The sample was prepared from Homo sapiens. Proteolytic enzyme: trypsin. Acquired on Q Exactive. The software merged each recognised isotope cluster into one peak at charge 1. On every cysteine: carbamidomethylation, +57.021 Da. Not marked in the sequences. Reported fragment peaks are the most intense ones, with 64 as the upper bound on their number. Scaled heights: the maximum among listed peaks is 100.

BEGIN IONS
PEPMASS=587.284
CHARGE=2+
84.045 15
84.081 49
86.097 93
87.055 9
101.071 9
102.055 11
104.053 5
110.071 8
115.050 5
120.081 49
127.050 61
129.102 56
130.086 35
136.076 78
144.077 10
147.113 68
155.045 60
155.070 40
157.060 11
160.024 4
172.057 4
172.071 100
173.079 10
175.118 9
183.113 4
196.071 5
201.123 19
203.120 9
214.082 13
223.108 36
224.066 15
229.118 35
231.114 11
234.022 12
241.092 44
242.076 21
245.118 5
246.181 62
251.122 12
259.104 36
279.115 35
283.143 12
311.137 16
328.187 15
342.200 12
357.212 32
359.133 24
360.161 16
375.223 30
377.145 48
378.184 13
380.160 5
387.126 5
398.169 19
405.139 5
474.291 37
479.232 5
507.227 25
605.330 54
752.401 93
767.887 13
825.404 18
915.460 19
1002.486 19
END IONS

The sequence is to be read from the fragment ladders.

For precursor m/z 587.284 and charge 2+: neutral mass 1172.553 Da.

Starting from water plus a proton (19.018), the y series reads from the C-terminus:
y1 147.113: +128.095 = K
y2 246.181: +99.068 = V
y3 375.223: +129.042 = E
y4 474.291: +99.068 = V
y5 605.330: +131.039 = M
y6 752.401: +147.071 = F
y7 915.460: +163.059 = Y
y8 1002.486: +87.026 = S
Last y ion to whole peptide (MH+): 171.07 = a gap, perhaps G + N

b series read N-terminus first; origin at a proton (1.007):
b2 172.071: +171.064 = a gap, perhaps G + N
b3 259.104: +87.033 = S

The steps fix (171.064 Da)SYFMVEVK, where a mass stands for residues that they leave open.

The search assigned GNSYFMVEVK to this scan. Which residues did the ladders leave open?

171.064 = GN (calculated 171.064)
Its calculated mass is 1172.554 Da, and the precursor gives 1172.553.

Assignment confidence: 99%
Assignments: 84.05 immonium E-H2O, 84.08 immonium K-NH3, 87.06 immonium N, 102.06 immonium E, 104.05 immonium M, 120.08 immonium F, 129.10 y1-H2O, 130.09 y1-NH3, 136.08 immonium Y, 144.08 a2, 147.11 y1, 155.05 b2-NH3, 172.07 b2, 201.12 int. VE-CO, 203.12 int. MV-CO, 229.12 int. VE, 231.11 int. MV, 241.09 b3-H2O, 242.08 b3-NH3, 246.18 y2, 251.12 int. FM-CO, 259.10 b3, 279.12 int. FM, 283.14 int. YF-CO, 311.14 int. YF, 328.19 int. VEV, 357.21 y3-H2O, 360.16 int. MVE, 375.22 y3, 378.18 int. FMV, 380.16 int. SYF-H2O, 398.17 int. SYF, 405.14 b4-NH3, 474.29 y4, 507.23 int. FMVE, 605.33 y5, 752.40 y6, 915.46 y7, 1002.49 y8